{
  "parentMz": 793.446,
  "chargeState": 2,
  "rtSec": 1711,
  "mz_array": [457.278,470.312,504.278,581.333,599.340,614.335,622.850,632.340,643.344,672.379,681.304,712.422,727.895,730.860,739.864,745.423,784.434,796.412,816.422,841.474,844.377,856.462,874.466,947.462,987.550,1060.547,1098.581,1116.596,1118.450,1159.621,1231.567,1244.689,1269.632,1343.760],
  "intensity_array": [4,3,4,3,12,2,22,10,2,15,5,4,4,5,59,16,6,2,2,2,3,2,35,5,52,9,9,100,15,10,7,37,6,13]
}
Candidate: LEVKEIELQVTER
Estimated confidence: very strong
Formula: C69H120N18O24 | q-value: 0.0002 | Stretches of unproven order: L1-E2, V10-R13
What each peak is:
504.278: y4
581.333: b5-H2O
599.340: b5
614.335: y5-H2O
622.850: y10++
632.340: y5
672.379: y11++
712.422: b6
727.895: y12-H2O++
745.423: y6
784.434: precursor-H2O++
841.474: b7
856.462: y7-H2O
874.466: y7
987.550: y8
1098.581: y9-H2O
1116.596: y9
1244.689: y10
1343.760: y11

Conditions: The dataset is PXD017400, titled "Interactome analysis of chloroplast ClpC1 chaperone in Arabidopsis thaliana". Sample species: Arabidopsis thaliana. The sample: material: rosette leaf, StrepTactin affinity eluate. The proteins underwent trypsin digestion. The measurements were made on Q Exactive.